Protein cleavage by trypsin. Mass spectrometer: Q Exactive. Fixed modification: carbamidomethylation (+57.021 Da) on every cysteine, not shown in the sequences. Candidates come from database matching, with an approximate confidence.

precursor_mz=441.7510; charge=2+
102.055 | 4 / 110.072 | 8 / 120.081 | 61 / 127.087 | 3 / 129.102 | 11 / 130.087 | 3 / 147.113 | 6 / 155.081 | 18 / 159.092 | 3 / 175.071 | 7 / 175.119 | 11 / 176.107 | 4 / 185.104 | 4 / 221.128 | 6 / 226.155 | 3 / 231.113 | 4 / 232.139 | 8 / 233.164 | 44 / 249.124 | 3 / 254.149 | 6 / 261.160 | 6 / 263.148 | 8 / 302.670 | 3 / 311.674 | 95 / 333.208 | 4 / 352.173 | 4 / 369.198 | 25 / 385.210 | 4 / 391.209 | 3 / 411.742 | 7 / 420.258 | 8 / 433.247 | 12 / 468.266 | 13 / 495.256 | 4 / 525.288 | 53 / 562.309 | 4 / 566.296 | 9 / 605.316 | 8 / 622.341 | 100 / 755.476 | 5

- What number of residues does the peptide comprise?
  Residues: 8.

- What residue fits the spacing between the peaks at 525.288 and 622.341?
  The spacing of 97.053 matches proline (P), whose residue mass is 97.053.

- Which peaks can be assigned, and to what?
  622.341 = y6, 311.674 = y6++, 120.081 = imm F, 525.288 = y5, 233.164 = a2, 369.198 = y3, 155.081 = int(PG), 468.266 = y4, 175.119 = y1, 232.139 = y2, 263.148 = y5++, 110.072 = imm H, 605.316 = y6-NH3, 261.160 = b2, 254.149 = int(PGV), 385.210 = y7++, 352.173 = y3-NH3, 127.087 = int(PG-CO), 391.209 = int(PGVH)

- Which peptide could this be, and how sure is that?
  LFPGVHGR (near certain, 99%)